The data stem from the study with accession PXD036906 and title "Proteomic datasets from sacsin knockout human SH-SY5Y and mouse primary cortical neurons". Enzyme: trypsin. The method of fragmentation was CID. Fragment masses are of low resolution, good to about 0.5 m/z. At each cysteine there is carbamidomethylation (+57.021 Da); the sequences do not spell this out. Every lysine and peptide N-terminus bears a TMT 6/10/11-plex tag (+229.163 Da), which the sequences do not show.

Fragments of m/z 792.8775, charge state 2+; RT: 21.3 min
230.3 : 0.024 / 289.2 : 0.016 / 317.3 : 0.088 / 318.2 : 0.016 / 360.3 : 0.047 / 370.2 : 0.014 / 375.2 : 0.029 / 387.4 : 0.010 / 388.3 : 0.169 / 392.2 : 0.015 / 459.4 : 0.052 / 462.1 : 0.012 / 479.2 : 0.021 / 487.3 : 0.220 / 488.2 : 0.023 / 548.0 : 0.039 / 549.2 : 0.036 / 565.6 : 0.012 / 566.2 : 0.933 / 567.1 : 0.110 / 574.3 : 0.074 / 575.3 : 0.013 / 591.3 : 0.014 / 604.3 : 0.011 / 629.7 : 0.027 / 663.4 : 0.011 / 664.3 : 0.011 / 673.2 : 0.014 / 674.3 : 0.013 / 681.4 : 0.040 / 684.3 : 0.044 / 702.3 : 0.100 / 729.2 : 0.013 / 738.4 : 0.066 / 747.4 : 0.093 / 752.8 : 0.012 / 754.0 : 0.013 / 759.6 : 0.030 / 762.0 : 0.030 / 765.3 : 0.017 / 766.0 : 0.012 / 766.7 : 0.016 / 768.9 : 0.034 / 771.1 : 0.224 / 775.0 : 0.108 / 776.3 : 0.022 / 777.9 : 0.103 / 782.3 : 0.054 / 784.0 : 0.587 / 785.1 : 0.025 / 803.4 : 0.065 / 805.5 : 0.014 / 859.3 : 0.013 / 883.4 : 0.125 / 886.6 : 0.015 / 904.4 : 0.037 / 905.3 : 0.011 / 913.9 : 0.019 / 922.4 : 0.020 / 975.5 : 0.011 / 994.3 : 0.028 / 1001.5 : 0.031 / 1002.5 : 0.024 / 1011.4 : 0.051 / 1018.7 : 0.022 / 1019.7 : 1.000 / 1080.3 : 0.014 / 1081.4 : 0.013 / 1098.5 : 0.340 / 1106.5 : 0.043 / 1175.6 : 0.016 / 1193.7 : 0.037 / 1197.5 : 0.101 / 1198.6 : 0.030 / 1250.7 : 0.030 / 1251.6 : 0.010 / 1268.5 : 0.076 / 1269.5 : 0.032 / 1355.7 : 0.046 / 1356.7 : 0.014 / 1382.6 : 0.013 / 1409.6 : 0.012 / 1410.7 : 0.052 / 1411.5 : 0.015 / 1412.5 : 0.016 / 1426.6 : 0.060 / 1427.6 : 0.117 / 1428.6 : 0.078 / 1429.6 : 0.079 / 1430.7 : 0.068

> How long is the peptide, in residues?
13 amino acid residues.

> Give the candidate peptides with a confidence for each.
* SAVSQTTDSSGCR [secure, 99%]

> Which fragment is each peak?
317.3,b1
360.3,a2
375.2,y3-NH3
388.3,b2
459.4,a3
479.2,y4
487.3,b3
488.2,b3+i
566.2,y5
567.1,y5+i
574.3,b4
575.3,b4+i
684.3,b5-H2O
702.3,b5
782.3,y7
784.0,parent-H2O(2+)
803.4,b6
883.4,y8
904.4,b7
905.3,b7+i
994.3,y9-NH3
1001.5,b8-H2O
1011.4,y9
1019.7,b8
1098.5,y10
1106.5,b9
1197.5,y11
1198.6,y11+i
1250.7,b11
1268.5,y12
1269.5,y12+i
1410.7,b12
1411.5,b12+i

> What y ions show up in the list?
y4, y5, y7, y8, y9, y10, y11 and y12.